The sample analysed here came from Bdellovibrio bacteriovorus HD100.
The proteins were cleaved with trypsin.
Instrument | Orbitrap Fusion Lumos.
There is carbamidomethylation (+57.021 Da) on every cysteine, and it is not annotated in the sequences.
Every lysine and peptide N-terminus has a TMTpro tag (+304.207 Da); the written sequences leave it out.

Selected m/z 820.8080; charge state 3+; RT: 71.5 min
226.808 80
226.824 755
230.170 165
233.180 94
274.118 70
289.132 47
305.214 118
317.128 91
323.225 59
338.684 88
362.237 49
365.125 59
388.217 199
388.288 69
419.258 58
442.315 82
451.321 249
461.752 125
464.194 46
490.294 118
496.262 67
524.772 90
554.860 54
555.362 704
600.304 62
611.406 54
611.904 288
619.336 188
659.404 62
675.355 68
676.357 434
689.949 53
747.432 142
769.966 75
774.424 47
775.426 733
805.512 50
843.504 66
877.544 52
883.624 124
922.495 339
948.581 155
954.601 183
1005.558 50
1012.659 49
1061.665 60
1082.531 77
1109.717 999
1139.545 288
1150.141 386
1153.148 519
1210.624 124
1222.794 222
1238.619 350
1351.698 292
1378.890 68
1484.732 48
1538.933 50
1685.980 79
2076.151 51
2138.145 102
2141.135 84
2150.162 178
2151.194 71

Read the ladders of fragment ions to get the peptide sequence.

The neutral mass calculated from the precursor m/z 820.8080 and charge 3+ is 2459.402 Da.

y series, read from the C-terminus, starting from water plus a proton (19.018):
y1 451.321: +432.303 = K(+304.21)
y2 883.624: +432.303 = K(+304.21)
y3 1012.659: +129.035 = E
y4 1109.717: +97.058 = P
y5 1222.794: +113.077 = L/I
y? 1378.890: +156.096 = tentatively R, or G + V, order unknown
y? 1538.933: +160.043 = C(+57.02)
Beyond the last y ion, up to the whole peptide (MH+): 921.48 = a gap (residues unknown)

Beginning at a proton (1.007), read the b ions from the N-terminus:
b1 362.237: +361.230 = G with the terminal +304.21
b2 419.258: +57.021 = G
b3 490.294: +71.036 = A
b4 619.336: +129.042 = E
b5 676.357: +57.021 = G
b6 775.426: +99.069 = V
b7 922.495: +147.069 = F
b8 1082.531: +160.036 = C(+57.02)
b9 1139.545: +57.014 = G
b10 1238.619: +99.074 = V
b11 1351.698: +113.079 = L/I

Spectrum assigned to GGAEGVFCGVLPEKK (calc. 2459.403 Da). The steps do not tell L from I, so the letters chosen there are not shown by the ladders.

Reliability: high
Fragment assignments:
305.214,whole tag
317.128,internal CGV
362.237,b(1)
365.125,internal FCG
419.258,b(2)
442.315,y(2)^2
451.321,y(1)
464.194,internal GVFC
490.294,b(3)
555.362,y(4)^2
611.904,y(5)^2
619.336,b(4)
659.404,internal PEK
676.357,b(5)
689.949,y(7)^2
747.432,a(6)
769.966,y(8)^2
775.426,b(6)
843.504,y(9)^2
883.624,y(2)
922.495,b(7)
1005.558,b(14)^2
1012.659,y(3)
1082.531,b(8)
1109.717,y(4)
1139.545,b(9)
1210.624,a(10)
1222.794,y(5)
1238.619,b(10)
1351.698,b(11)
1378.890,y(7)
1538.933,y(8)
1685.980,y(9)